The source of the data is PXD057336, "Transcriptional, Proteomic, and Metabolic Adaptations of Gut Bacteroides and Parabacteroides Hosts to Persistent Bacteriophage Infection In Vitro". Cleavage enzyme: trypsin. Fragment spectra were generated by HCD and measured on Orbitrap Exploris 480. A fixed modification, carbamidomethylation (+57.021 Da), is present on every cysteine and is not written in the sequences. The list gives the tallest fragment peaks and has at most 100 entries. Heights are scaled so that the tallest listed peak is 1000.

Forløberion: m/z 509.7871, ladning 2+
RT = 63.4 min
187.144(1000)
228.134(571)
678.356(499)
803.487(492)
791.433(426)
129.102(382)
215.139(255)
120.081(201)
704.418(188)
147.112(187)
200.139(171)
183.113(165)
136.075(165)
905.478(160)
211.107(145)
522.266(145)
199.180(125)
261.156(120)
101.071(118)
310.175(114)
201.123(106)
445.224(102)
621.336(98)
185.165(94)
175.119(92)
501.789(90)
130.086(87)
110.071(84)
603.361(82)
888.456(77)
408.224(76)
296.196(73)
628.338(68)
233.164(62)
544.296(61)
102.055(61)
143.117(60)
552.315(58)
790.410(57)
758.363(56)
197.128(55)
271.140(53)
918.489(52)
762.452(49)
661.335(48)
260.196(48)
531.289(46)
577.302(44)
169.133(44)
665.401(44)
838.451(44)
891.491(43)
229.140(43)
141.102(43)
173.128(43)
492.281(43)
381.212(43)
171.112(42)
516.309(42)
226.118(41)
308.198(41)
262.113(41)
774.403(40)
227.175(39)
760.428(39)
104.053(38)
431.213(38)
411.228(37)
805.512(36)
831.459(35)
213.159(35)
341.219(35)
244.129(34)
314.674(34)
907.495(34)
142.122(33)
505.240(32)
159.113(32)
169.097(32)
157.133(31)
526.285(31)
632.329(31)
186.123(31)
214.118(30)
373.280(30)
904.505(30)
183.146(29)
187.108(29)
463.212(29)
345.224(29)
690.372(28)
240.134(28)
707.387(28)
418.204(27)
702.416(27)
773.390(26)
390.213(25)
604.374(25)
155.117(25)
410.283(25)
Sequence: LNIGVNFNK
How sure: 0.99
Chemical formula: C46H75N13O13 | Theoretical neutral mass: 1017.5607 Da | Bond coverage: 8 of 8 | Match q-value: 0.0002
Explained peaks:
- 147.112: y1
- 261.156: y2
- 408.224: y3
- 522.266: y4
- 621.336: y5
- 678.356: y6
- 791.433: y7
- 905.478: y8
- 228.134: b2
- 341.219: b3
- 129.102: y1-H2O
- 130.086: y1-NH3
- 244.129: y2-NH3
- 390.213: y3-H2O
- 505.240: y4-NH3
- 661.335: y6-NH3
- 888.456: y8-NH3
- 211.107: b2-NH3
- 381.212: b4-NH3
- 200.139: a2
- 271.140: GVN internal
- 120.081: imm. F
- 229.140: b2 M+1